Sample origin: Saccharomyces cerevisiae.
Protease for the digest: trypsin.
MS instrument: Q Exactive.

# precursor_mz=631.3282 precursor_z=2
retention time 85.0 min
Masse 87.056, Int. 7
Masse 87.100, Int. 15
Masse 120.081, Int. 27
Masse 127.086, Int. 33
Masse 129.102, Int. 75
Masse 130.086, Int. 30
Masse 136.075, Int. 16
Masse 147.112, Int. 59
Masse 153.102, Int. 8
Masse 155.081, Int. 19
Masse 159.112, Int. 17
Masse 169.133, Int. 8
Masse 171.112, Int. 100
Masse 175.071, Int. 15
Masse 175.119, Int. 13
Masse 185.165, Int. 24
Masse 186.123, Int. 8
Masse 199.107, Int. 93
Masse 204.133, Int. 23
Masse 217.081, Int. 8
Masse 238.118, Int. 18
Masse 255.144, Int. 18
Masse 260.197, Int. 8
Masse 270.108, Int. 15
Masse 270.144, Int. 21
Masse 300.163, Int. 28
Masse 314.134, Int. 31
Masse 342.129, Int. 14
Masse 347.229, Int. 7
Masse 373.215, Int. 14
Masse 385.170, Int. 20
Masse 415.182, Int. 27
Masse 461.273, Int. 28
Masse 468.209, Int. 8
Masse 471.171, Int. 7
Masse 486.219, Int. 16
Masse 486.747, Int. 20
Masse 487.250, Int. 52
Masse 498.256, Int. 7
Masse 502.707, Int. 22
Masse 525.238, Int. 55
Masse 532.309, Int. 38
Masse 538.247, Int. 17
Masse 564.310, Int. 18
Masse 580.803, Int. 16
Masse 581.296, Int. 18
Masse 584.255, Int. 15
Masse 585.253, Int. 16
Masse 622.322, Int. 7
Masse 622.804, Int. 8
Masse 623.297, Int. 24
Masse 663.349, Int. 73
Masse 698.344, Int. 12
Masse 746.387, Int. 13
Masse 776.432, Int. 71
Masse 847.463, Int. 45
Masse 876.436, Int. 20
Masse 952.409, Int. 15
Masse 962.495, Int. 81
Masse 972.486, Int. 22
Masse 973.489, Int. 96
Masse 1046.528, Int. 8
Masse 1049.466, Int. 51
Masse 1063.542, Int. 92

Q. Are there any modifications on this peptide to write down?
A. Nope.

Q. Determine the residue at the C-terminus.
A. Lysine (K).

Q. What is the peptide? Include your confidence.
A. TPTDALMANSIK
ID confidence: high

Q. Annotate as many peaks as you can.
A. imm(N) at 87.056, y1-H2O at 129.102, y1-NH3 at 130.086, y1 at 147.112, a2 at 171.112, b2 at 199.107, TD internal at 217.081, y2 at 260.197, PTD internal at 314.134, y3 at 347.229, PTDA internal at 385.170, b4 at 415.182, y4 at 461.273, b5-H2O at 468.209, b5 at 486.219, PTDAL internal at 498.256, y5 at 532.309, y11++ at 580.803, b6-H2O at 581.296, p-H2O++ at 622.322, y6 at 663.349, y7 at 776.432, y8 at 847.463, y9 at 962.495, y10-NH3 at 1046.528, y10 at 1063.542

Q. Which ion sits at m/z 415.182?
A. m/z: 415.182 | Ion: b4 | Description: the first 4 residues (TPTD), charge 1+